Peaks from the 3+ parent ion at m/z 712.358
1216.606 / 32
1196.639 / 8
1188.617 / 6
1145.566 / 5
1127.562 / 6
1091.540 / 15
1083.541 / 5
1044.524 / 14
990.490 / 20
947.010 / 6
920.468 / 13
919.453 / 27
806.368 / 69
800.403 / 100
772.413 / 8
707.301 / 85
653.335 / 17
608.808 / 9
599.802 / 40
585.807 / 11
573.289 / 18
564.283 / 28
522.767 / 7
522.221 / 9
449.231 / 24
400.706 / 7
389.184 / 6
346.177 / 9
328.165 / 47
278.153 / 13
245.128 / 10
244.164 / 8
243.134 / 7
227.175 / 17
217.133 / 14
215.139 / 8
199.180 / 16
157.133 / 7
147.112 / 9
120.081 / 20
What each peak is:
m/z 800.40: b7
m/z 707.30: y6
m/z 806.37: y7
m/z 328.17: int. PFT-H2O
m/z 599.80: b11-H2O²⁺
m/z 1216.61: b11
m/z 564.28: b10-H2O²⁺
m/z 919.45: y8
m/z 449.23: b8²⁺
m/z 120.08: imm F
m/z 990.49: y9
m/z 573.29: b10²⁺
m/z 653.34: b6
m/z 1091.54: y10
m/z 1044.52: b9
m/z 217.13: int. FP-CO
m/z 278.15: y2
m/z 245.13: int. FP
m/z 147.11: y1
m/z 346.18: int. PFT
m/z 522.22: y4
m/z 608.81: b11²⁺
m/z 772.41: a7
m/z 400.71: b7²⁺
m/z 522.77: b9²⁺
m/z 1188.62: a11
m/z 1127.56: b10-H2O
m/z 389.18: y3-H2O
m/z 1145.57: b10
Rank 1: DNARPVFPFTAIVGQDEMK
How sure: confident
Modifications: none
Chemical formula: C95H147N25O29S
Share of listed intensity explained: 86%
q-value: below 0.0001
Taxon: Marchantia polymorpha
Measured neutral mass: 2134.052 Da
Order taken from the database: D1-V6, G14-Q15, D16-E17

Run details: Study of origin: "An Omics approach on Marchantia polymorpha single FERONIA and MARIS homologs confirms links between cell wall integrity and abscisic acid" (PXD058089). The sample was obtained from Marchantia polymorpha. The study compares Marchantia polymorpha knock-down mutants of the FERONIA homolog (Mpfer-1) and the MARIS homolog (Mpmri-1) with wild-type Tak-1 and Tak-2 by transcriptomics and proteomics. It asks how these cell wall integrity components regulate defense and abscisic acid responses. Sample details: run type: fraction series; material: thallus with rhizoids; pooled conditions: Tak-1, Tak-2, Mpfer-1, Mpmri-1; extract: strong cation exchange fractionation; fraction: SCX fraction 8. The sample was digested using trypsin. Instrument: Q Exactive Plus (fragmentation by HCD).